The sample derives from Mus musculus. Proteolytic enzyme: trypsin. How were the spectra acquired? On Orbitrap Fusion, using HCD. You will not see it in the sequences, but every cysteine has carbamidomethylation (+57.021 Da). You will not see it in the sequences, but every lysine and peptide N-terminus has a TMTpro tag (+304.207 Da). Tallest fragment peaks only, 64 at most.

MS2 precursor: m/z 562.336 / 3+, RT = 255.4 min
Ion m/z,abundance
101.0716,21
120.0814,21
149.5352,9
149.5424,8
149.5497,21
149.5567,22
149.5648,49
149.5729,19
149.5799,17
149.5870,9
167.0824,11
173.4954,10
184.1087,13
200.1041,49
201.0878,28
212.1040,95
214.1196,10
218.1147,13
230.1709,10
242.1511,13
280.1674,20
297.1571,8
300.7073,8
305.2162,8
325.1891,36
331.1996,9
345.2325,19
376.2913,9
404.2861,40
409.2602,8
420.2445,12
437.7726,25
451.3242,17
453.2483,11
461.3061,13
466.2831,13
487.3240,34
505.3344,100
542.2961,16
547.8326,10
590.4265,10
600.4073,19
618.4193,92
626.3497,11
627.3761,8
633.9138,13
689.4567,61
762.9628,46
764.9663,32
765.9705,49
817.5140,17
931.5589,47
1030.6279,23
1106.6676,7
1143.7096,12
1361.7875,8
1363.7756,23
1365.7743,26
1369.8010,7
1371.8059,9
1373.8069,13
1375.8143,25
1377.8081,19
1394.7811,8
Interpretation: VTIAQGGVLPNIQA
Est. probability: 0.99
Modifications: only the fixed ones
Calculated mass: 1683.9844 Da
Explained intensity: 46%
Bonds covered: 10 of 13
Precursor neutral mass: 1683.986 Da
Specificity: one end was not made by the enzyme
Stretches of unproven order: P10-N11, Q13-A14
Peak identities:
101.0716	Imm-Q
200.1041	y2-H2O
201.0878	y2-NH3
214.1196	int GGV
218.1147	y2
305.2162	cleaved tag
325.1891	int LPN
331.1996	y3
376.2913	a1
404.2861	b1
453.2483	int PNIQ
487.3240	b2-H2O
505.3344	b2
542.2961	y5
590.4265	a3
600.4073	b3-H2O
618.4193	b3
689.4567	b4
817.5140	b5
931.5589	b7
1030.6279	b8
1143.7096	b9